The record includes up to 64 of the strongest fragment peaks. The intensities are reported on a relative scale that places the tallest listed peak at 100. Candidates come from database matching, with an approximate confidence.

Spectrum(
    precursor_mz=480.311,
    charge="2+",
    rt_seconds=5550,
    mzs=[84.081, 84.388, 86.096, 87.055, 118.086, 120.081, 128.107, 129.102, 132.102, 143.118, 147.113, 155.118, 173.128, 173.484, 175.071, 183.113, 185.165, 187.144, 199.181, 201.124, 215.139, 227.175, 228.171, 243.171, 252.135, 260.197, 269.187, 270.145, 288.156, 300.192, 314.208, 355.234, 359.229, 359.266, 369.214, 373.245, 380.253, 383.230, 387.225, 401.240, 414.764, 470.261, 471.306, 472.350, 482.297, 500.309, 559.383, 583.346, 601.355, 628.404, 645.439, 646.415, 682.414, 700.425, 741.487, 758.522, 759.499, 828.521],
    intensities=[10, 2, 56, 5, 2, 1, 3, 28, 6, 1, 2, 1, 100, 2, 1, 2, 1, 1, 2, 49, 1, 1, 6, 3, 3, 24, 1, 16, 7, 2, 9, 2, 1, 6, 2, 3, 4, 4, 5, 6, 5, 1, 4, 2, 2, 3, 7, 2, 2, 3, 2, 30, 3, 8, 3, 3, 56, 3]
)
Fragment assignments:
* 84.081 = imm. K-NH3
* 86.096 = imm. L/I
* 132.102 = y1
* 173.128 = a2
* 175.071 = internal SS
* 183.113 = b2-H2O
* 199.181 = internal LL-CO
* 201.124 = b2
* 227.175 = internal LL
* 228.171 = internal VK
* 243.171 = y2-NH3
* 260.197 = y2
* 270.145 = internal LSS-H2O
* 288.156 = internal LSS
* 300.192 = internal SLV
* 314.208 = b3
* 359.266 = y3
* 373.245 = a4
* 380.253 = y7^2+
* 383.230 = b4-H2O
* 387.225 = internal SSLV
* 401.240 = b4
* 414.764 = b8^2+
* 470.261 = b5-H2O
* 471.306 = precursor-H2O^2+
* 472.350 = y4
* 559.383 = y5
* 583.346 = b6-H2O
* 601.355 = b6
* 628.404 = y6-H2O
* 646.415 = y6
* 682.414 = b7-H2O
* 700.425 = b7
* 741.487 = y7-H2O
* 759.499 = y7
* 828.521 = b8
Top hit: SLLSSLVKL, probability 99%
Elemental formula: C44H82N10O13 | Theoretical neutral mass: 958.6063 Da | Matched intensity: 87% | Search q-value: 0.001 | Organism: Homo sapiens | Order not fixed by the main ion series: S1-L2

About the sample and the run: The sample was taken from Homo sapiens. The workflow contained no protease digestion step. Peptides were fragmented with HCD and the spectra were recorded on Orbitrap Fusion.